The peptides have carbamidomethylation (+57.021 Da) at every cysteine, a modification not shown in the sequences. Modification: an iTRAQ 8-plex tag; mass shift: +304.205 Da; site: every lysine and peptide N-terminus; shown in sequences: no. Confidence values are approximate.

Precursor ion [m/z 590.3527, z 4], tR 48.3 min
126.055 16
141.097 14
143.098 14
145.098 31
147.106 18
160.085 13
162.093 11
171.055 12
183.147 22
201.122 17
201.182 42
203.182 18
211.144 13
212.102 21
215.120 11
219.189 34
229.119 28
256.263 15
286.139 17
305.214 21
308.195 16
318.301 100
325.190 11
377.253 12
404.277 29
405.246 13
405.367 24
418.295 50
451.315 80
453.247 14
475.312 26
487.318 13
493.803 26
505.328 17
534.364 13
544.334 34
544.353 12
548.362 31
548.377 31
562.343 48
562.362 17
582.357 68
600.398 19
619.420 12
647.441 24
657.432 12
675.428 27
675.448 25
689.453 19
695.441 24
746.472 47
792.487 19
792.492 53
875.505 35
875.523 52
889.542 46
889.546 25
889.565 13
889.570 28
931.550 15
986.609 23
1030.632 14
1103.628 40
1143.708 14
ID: LGSIAEIDLGVPPPIMK - near certain
Modified residues: only the fixed ones
Calculated monoisotopic mass: 2357.3854 Da
From protein: Serrate RNA effector molecule homolog (Srrt, Q99MR6)
Protein's organism: Mus musculus
Order taken from the database: I7-D8, L9-V11
Labelled peaks:
451.32: y1
582.36: y2
695.44: y3
792.49: y4
889.55: y5
986.61: y6
493.80: y6++
418.30: b1
475.31: b2
562.34: b3
675.43: b4
746.47: b5
875.51: b6
1103.63: b8
544.33: b3-H2O
657.43: b4-H2O
534.36: a3
647.44: a4
286.14: int(DLG)
308.20: int(PPI)
405.25: int(PPPI)
305.21: tag ion

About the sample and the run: Organism(s): Mus musculus. Sample conditions: material: cultured fibroblast cells; time: 24 h treatment; medium: DMEM with 10% fetal bovine serum; mixed in run: normal NIH-3T3 and Ras-transformed NIH-3T3 cells treated with vehicle (DMSO), geldanamycin, PU-H71 or pochoxime A. The protease used was trypsin. What were the spectra measured on? TripleTOF 5600.